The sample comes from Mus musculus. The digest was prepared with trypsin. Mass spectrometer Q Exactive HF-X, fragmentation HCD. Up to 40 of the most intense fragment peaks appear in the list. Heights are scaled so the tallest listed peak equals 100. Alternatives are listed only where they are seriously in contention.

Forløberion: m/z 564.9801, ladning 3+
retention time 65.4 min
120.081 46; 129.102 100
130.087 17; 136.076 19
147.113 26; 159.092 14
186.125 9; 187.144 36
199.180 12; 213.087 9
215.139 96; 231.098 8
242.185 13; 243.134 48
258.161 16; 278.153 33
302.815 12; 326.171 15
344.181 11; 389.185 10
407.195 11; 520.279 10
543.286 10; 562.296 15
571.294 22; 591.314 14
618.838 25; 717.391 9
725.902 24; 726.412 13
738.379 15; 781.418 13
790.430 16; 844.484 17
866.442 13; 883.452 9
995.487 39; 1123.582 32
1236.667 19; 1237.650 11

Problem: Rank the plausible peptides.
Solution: IETIIKEQFALEMK - confident, 99%

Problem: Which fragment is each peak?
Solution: [(129.10, "y1-18"), (215.14, "a2"), (243.13, "b2"), (120.08, "Imm-F"), (995.49, "y8"), (278.15, "y2"), (1123.58, "y9"), (147.11, "y1"), (618.84, "y10(2+)"), (725.90, "y12(2+)"), (1236.67, "y10"), (130.09, "y1-17"), (790.43, "y13(2+)"), (326.17, "b3-18"), (562.30, "y9(2+)"), (738.38, "y6"), (591.31, "y5"), (242.19, "int IK"), (866.44, "y7"), (781.42, "y13-18(2+)"), (344.18, "b3"), (407.20, "y3"), (389.19, "y3-18"), (520.28, "y4"), (213.09, "int ET-18"), (717.39, "y12-17(2+)"), (231.10, "int ET")]

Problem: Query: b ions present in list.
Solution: b2 and b3.